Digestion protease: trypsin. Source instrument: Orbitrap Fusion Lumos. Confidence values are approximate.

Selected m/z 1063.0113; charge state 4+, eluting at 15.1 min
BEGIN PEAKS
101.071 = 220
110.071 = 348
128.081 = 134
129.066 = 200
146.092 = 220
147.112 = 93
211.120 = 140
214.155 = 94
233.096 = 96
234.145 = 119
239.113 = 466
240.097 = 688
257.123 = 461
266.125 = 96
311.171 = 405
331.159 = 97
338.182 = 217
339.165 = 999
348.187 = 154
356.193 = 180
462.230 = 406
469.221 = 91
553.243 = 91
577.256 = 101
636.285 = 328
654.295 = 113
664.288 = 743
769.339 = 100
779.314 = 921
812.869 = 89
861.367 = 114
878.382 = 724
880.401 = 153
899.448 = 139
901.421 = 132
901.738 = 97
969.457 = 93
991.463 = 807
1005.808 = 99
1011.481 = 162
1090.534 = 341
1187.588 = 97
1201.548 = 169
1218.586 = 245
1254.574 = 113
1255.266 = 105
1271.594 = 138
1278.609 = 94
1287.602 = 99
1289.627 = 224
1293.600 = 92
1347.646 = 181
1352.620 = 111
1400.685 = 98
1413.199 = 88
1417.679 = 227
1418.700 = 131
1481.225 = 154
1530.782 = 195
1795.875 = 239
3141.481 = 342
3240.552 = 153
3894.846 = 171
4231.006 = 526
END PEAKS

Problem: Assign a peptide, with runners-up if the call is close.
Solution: QQVMTTVQNMQHESAQLQEELHQLQAQVLVDSDNNSK (confident, 99%)

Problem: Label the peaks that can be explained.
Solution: 101.071 a1, 110.071 Imm-H, 147.112 y1, 233.096 int(MT), 234.145 y2, 239.113 b2-H2O, 240.097 b2-NH3, 257.123 b2, 266.125 int(QH), 331.159 y3-NH3, 338.182 b3-H2O, 339.165 b3-NH3, 348.187 y3, 356.193 b3, 462.230 y4, 469.221 b4-H2O, 577.256 y5, 664.288 y6, 769.339 b13-H2O²⁺, 779.314 y7, 812.869 b14-H2O²⁺, 878.382 y8, 991.463 y9, 1090.534 y10, 1218.586 y11, 1271.594 b11-H2O, 1289.627 y12, 1417.679 y13, 1530.782 y14, 1795.875 y16, 3141.481 b27-H2O, 3240.552 b28-H2O

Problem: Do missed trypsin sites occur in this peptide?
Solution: None.

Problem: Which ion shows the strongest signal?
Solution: That's b3-NH3 at m/z 339.165, in other words the first 3 residues (QQV), charge 1+ after loss of ammonia.

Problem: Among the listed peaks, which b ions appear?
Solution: b2 and b3.